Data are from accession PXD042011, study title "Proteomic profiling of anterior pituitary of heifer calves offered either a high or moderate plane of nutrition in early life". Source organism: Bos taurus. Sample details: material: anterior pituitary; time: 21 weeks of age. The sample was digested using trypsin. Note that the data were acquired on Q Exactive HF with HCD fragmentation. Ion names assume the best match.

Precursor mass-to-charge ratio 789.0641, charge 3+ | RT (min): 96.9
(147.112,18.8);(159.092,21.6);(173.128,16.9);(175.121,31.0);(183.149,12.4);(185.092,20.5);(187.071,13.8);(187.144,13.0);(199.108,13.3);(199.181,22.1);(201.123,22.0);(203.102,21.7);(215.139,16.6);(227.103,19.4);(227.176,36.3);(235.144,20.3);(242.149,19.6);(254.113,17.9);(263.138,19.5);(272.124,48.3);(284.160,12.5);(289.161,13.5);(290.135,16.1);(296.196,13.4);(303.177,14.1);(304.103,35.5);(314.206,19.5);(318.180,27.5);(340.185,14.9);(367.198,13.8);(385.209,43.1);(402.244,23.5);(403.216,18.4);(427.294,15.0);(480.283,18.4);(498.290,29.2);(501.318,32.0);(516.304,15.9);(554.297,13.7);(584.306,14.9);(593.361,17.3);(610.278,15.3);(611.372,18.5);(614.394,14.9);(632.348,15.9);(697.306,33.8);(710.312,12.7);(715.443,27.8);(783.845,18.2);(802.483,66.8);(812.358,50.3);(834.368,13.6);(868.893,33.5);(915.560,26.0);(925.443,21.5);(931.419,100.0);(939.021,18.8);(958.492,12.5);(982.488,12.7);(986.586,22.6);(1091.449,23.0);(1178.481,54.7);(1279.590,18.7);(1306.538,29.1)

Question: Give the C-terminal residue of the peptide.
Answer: Arginine, i.e. R.

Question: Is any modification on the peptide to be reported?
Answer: Yes. To be listed: carbamidomethylation on C13 and carbamidomethylation on C17.

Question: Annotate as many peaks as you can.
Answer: y1 175.121; y2 303.177; y4 610.278; y5 697.306; y6 834.368; y7 931.419; y8 1091.449; y9 1178.481; y10 1306.538; y11++ 710.312; y12++ 783.845; y13++ 812.358; y14++ 868.893; y15++ 925.443; b2 203.102; b3 290.135; b4 403.216; b5 516.304; b2-H2O 185.092; b3-H2O 272.124; b4-H2O 385.209; b5-H2O 498.290; b6-H2O 611.372; int SL-CO 173.128; int LL-CO 199.181; int SL 201.123; int LL 227.176; int LQ 242.149; int SLL-H2O 296.196; int SLL 314.206; int LGF 318.180; int SLLL 427.294

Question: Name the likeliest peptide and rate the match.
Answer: TTSLLLLGFLQSC[Carbamidomethyl]PHSC[Carbamidomethyl]FQR
Confidence: firm, 99%
Could also be: none